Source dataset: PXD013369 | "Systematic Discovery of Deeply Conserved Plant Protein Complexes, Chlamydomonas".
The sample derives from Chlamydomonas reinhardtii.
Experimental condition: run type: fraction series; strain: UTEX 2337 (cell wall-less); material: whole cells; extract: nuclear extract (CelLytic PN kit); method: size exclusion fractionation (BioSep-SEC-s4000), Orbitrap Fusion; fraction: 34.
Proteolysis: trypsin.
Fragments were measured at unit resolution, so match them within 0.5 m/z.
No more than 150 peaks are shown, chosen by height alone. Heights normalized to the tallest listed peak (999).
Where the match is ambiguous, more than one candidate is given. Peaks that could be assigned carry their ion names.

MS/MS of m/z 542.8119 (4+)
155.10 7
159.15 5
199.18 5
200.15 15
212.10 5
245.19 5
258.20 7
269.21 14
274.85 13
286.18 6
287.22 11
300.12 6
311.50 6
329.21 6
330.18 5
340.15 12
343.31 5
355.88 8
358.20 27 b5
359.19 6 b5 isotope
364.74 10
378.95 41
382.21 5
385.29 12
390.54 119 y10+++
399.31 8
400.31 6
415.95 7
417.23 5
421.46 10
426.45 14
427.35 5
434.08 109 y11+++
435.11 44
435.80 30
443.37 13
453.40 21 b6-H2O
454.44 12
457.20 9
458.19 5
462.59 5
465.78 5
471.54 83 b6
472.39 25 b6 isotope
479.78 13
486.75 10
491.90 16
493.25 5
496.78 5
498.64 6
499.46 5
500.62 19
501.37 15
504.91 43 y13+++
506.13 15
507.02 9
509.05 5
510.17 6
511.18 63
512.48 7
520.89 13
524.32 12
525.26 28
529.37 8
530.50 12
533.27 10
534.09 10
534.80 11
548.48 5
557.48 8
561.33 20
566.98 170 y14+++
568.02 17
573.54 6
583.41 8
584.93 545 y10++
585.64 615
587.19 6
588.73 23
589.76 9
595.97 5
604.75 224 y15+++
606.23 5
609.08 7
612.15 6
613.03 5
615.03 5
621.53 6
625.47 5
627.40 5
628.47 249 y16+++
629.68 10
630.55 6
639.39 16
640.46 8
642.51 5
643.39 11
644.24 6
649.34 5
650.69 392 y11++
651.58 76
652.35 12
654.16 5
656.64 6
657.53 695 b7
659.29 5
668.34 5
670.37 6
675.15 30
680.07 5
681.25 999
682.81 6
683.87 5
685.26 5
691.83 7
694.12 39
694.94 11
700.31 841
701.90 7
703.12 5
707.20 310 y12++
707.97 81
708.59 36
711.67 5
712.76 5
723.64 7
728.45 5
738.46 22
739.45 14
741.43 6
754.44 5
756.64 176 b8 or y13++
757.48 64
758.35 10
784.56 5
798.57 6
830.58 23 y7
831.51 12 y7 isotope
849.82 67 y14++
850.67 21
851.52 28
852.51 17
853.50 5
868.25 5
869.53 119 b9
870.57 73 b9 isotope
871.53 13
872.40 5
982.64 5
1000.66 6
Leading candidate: AGASAIWVLMPIKPGKYPLR - 99%
Modifications: none
Molecular formula: C103H166N26O23S
Calculated monoisotopic mass: 2167.2340 Da
Matched intensity: 47%
Bonds covered: 8 of 19
Precursor neutral mass: 2167.218 Da